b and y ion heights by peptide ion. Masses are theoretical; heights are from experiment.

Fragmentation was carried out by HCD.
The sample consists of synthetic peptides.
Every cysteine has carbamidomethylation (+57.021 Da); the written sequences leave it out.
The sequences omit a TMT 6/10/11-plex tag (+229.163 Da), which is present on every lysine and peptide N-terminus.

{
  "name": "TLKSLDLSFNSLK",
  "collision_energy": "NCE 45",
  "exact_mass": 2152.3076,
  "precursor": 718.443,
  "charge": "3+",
  "mz": [331.218, 376.276, 401.284, 444.302, 444.800, 489.360, 501.342, 558.855, 576.392, 615.397, 658.913, 690.435, 789.469, 801.560, 837.503, 855.514, 888.592, 924.535, 1001.676, 1037.619, 1116.703, 1152.646, 1229.787, 1316.819, 1352.762],
  "ab": [240, 490, 90, 160, 130, 190, 60, 999, 220, 110, 150, 160, 50, 60, 90, 10, 60, 90, 20, 80, 170, 30, 20, 20, 20],
  "ion": ["b1", "y1", "b3 2+", "b2", "b4 2+", "y2", "b5 2+", "b6 2+", "y3", "b7 2+", "b8 2+", "y4", "b10 2+", "b3", "y5", "y11 2+", "b4", "y6", "b5", "y7", "b6", "y8", "b7", "b8", "y10"]
}

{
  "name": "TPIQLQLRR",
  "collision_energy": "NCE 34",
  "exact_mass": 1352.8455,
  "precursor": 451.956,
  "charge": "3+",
  "mz": [166.114, 175.119, 222.656, 286.685, 331.218, 343.227, 407.256, 428.271, 444.304, 463.798, 512.325, 541.355, 572.363, 590.374, 669.413, 685.447, 782.497, 813.505, 910.556, 1023.642],
  "ab": [20, 919, 50, 80, 999, 140, 110, 130, 140, 20, 849, 839, 140, 410, 450, 90, 60, 30, 40, 30],
  "ion": ["y2 2+", "y1", "y3 2+", "y4 2+", "b1", "y5 2+", "y6 2+", "b2", "y3", "y7 2+", "y8 2+", "b3", "y4", "b8 2+", "b4", "y5", "b5", "y6", "b6", "y8"]
}

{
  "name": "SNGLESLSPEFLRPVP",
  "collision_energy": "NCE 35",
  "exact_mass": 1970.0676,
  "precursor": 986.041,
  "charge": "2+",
  "mz": [116.071, 312.192, 317.202, 431.245, 468.293, 488.267, 581.377, 601.351, 728.445, 730.393, 817.425, 830.449, 857.488, 878.975, 928.509, 930.509, 954.541, 1017.541, 1041.573, 1154.657, 1241.689, 1243.637, 1370.731, 1390.705, 1483.816, 1503.789, 1540.837],
  "ab": [100, 150, 460, 370, 140, 430, 60, 519, 430, 769, 619, 999, 70, 150, 390, 569, 500, 849, 410, 230, 430, 260, 280, 110, 110, 100, 190],
  "ion": ["y1", "y3", "b1", "b2", "y4", "b3", "y5", "b4", "y6", "b5", "b6", "b13 2+", "y7", "b14 2+", "b15 2+", "b7", "y8", "b8", "y9", "y10", "y11", "b10", "y12", "b11", "y13", "b12", "y14"]
}

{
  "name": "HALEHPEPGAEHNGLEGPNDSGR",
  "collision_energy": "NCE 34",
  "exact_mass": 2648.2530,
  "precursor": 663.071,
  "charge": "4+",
  "mz": [175.119, 232.140, 319.172, 323.151, 340.700, 351.662, 367.229, 409.230, 434.199, 438.266, 457.756, 512.258, 522.277, 550.273, 551.350, 569.280, 599.314, 606.974, 626.787, 634.833, 645.295, 649.989, 668.996, 680.393, 699.354, 702.317, 767.884, 803.864, 817.452, 831.359, 916.912, 944.443, 1001.465, 1043.547, 1115.508],
  "ab": [121, 52, 482, 121, 69, 52, 86, 637, 52, 138, 69, 293, 517, 327, 241, 723, 52, 103, 121, 172, 241, 155, 103, 792, 655, 999, 69, 672, 551, 689, 172, 121, 310, 121, 172],
  "ion": ["y1", "y2", "y3", "y6 2+", "b4 2+", "y7 2+", "b1", "b5 2+", "y4", "b2", "b6 2+", "b12 3+", "b7 2+", "b13 3+", "b3", "b14 3+", "b9 2+", "b15 3+", "y12 2+", "b10 2+", "y6", "b16 3+", "b17 3+", "b4", "b11 2+", "y7", "b12 2+", "y16 2+", "b5", "y8", "y18 2+", "y9", "y10", "b7", "y11"]
}

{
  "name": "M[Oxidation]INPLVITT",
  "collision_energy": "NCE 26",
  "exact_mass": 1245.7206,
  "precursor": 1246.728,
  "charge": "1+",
  "mz": [377.206, 490.290, 604.333, 643.403, 701.385, 757.445, 814.469, 913.538, 1026.622, 1127.670],
  "ab": [70, 120, 440, 70, 30, 20, 350, 999, 789, 320],
  "ion": ["b1", "b2", "b3", "y6", "b4", "y7", "b5", "b6", "b7", "b8"]
}

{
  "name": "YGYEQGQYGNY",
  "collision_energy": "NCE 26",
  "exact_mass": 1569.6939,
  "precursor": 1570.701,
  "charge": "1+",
  "mz": [393.234, 450.255, 613.318, 701.289, 742.361, 829.348, 870.419, 927.441, 958.390, 1055.500, 1178.475, 1218.563, 1275.584, 1389.627],
  "ab": [90, 70, 180, 30, 480, 40, 599, 270, 30, 999, 60, 839, 310, 659],
  "ion": ["b1", "b2", "b3", "y6", "b4", "y7", "b5", "b6", "y8", "b7", "y10", "b8", "b9", "b10"]
}

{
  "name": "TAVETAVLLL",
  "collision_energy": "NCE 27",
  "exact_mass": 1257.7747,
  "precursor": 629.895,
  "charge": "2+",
  "mz": [245.186, 358.270, 457.338, 501.323, 630.366, 731.414, 802.451, 901.519, 1014.603],
  "ab": [388, 55, 14, 28, 402, 83, 624, 999, 500],
  "ion": ["y2", "y3", "y4", "b3", "b4", "b5", "b6", "b7", "b8"]
}

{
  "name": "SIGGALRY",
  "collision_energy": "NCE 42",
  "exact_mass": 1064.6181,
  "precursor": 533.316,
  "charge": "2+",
  "mz": [182.081, 317.202, 338.182, 430.286, 442.779, 451.266, 487.308, 544.329, 579.325, 615.366, 636.346, 728.450, 749.430],
  "ab": [80, 330, 50, 140, 140, 30, 110, 549, 30, 999, 160, 210, 140],
  "ion": ["y1", "b1", "y2", "b2", "b7 2+", "y3", "b3", "b4", "y5", "b5", "y6", "b6", "y7"]
}